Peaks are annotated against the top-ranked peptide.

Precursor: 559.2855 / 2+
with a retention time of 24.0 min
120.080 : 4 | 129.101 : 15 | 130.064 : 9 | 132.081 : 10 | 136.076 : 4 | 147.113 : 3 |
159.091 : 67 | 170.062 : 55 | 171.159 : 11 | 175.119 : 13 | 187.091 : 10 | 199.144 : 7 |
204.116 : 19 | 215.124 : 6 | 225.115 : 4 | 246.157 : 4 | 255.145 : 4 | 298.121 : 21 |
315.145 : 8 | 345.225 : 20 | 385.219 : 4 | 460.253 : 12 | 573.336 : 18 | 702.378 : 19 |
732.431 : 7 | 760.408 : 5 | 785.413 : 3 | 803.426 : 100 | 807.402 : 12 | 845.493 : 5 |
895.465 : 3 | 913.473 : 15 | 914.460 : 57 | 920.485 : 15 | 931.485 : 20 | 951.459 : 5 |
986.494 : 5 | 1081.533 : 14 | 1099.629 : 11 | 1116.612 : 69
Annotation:
ion	m/z
y_1+	175.119
y_2+	246.157
y_3+	345.225
y_4+	460.253
y_5+	573.336
y_6+	702.378
y_7+	803.426
y_8+	931.485
b_2+	315.145
y_7-H2O+	785.413
y_8-H2O+	913.473
y_8-NH3+	914.460
b_2-NH3+	298.121
immonium W	159.091
Match: WQTELDVAR - 0.99
Mods: none
Formula: C49H76N14O16
Calculated mass: 1116.5564 Da
Error: +0.1 ppm
Matched intensity: 54%
Bond coverage: 8 of 8
Precursor neutral mass: 1116.556 Da

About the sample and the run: Cleaved with trypsin.